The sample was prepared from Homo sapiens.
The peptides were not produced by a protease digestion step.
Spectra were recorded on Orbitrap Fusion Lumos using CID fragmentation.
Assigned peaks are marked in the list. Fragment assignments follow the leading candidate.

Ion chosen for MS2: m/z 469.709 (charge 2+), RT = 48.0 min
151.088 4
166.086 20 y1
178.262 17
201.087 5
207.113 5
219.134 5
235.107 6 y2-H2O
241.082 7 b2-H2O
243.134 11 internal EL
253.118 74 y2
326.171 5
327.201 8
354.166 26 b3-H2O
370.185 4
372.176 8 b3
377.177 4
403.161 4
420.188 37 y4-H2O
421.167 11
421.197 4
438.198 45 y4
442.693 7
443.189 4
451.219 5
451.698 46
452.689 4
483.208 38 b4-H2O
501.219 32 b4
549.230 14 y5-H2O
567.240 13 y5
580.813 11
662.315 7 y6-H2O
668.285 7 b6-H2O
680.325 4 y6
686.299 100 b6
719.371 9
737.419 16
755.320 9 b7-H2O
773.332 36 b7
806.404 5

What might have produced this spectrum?
EELEGQSF
Estimated confidence: very high, 99%

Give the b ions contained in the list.
b3, b4, b6 and b7.

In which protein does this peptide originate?
GTPase IMAP family member 7 (GIMAP7, Q8NHV1), residues 135 to 142.